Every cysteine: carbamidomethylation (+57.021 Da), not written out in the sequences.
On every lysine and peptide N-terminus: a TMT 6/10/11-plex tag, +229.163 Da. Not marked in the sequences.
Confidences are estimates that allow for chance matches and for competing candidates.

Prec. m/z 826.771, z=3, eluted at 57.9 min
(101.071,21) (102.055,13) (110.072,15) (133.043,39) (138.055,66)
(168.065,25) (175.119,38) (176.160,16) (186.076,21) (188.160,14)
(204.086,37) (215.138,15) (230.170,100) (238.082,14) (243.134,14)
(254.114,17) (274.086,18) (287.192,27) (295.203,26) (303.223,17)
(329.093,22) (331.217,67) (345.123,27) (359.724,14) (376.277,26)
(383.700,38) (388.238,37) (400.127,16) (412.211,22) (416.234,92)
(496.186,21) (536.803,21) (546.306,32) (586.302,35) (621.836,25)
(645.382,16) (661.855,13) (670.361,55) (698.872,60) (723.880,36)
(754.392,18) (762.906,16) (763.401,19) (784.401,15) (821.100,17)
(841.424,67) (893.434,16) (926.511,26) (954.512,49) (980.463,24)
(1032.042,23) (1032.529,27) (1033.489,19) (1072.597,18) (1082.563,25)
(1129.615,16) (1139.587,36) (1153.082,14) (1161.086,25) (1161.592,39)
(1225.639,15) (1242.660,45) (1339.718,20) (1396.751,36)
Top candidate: GEP(+15.99)GPTGIQGPP(+15.99)GPAGEEGKR [75%]; else none of these [25%]
What each peak is: y1 +R (175.119), y3^2 +GK (295.203), y4^2 +E (359.724), y8 (1072.597), y8^2 (536.803), y9 +G (1129.615), y10 +P(+15.99) (1242.660), y10^2 (621.836), y11 +P (1339.718), y11^2 (670.361), y12 +G (1396.751), y12^2 (698.872), y13^2 +Q (762.906), y19^2 (1032.042), b1 +G (287.192), b2 +E (416.234), b4 +P(+15.99)G (586.302), b6 +PT (784.401), b7 +G (841.424), b8 +I (954.512), b9 +Q (1082.563), b10 +G (1139.587), y10-NH3 (1225.639), y11-NH3^2 (661.855), y13-NH3^2 (754.392), a2 (388.238), a8 (926.511), precursor-NH3^3 (821.100), immonium Q (101.071), immonium E (102.055), intact tag (230.170), y13^2 iso1 (763.401)

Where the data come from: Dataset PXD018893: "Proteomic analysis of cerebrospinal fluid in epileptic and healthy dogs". The sample analysed here came from Canis lupus familiaris. Recorded for this sample: material: cerebrospinal fluid. Enzyme: trypsin. The instrument used was Q Exactive Plus.